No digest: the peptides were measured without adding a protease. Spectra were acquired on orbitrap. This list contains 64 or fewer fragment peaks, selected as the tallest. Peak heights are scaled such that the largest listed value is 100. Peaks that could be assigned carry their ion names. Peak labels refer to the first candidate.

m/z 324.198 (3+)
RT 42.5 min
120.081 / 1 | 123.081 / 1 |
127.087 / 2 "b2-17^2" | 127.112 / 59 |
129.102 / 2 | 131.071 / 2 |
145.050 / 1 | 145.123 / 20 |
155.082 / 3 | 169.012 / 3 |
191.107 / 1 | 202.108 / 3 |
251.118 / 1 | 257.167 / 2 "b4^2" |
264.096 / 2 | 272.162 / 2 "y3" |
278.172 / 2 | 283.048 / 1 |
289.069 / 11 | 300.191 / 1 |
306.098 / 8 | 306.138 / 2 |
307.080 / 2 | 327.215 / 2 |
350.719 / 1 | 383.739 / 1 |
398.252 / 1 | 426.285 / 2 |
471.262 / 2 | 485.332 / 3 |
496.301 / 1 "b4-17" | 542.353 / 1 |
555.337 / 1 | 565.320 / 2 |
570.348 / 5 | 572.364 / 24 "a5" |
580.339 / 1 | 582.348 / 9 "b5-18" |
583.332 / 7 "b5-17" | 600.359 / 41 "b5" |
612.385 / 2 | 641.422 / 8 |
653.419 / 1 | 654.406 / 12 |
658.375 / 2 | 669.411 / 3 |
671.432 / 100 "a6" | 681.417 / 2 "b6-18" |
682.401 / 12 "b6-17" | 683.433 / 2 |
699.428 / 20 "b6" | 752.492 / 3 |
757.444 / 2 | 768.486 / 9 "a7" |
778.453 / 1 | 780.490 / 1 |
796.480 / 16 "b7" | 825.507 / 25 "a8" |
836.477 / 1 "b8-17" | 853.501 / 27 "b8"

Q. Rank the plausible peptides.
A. RLRSSVPGV
Estimated confidence: 0.99

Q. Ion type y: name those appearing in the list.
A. y3.

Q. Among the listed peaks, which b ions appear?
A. b4, b5, b6, b7 and b8.

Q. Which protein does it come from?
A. Vimentin (VIM, P08670), residues 69 to 77.